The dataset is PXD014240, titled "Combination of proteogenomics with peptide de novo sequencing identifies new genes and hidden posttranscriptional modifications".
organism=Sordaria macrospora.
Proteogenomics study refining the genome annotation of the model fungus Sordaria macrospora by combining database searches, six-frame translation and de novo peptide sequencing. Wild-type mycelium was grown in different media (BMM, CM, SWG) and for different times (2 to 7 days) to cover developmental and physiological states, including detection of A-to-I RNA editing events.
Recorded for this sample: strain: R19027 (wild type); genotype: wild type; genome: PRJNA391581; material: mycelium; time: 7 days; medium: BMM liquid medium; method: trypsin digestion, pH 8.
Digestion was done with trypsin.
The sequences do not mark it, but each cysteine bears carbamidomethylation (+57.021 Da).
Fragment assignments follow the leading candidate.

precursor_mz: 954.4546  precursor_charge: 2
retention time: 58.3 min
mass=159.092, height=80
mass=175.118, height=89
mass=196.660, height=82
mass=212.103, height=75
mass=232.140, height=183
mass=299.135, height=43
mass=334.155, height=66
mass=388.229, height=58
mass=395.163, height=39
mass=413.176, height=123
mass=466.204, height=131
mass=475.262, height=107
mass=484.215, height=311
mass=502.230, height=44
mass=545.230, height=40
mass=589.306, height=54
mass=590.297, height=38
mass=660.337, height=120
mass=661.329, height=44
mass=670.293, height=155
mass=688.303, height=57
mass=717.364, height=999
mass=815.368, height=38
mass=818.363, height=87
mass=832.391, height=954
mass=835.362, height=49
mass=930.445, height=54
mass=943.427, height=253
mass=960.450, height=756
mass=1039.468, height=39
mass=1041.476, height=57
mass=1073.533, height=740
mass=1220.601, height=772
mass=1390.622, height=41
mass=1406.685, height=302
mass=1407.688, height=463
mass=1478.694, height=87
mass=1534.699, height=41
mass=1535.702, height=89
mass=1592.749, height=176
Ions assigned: 159.09 imm(W) | 175.12 y_1 | 212.10 b_3-H2O | 232.14 y_2 | 299.14 b_4-H2O | 334.16 int. WF | 388.23 y_4 | 413.18 b_6-H2O | 475.26 y_5 | 484.22 b_7-H2O | 502.23 b_7 | 589.31 y_6 | 660.34 y_7 | 670.29 b_8-H2O | 688.30 b_8 | 717.36 y_8 | 815.37 y_9-NH3 | 832.39 y_9 | 930.45 b_10-H2O | 943.43 y_10-NH3 | 960.45 y_10 | 1073.53 y_11 | 1220.60 y_12 | 1406.69 y_13 | 1407.69 y_13 iso1
Assignment: GTASGGAWFLQN(deam)GANSGVGR
Estimated probability: 0.99
Also possible: none
Calculated mass: 1906.8922 Da; Precursor error: +1.3 ppm; From protein: enoyl-[acyl-carrier-protein] reductase (SMACR_01336, A0A8S8ZWC3); Residues: 225-244; Organism: Sordaria macrospora; Residues the ladder does not order: G1-A7, G17-V18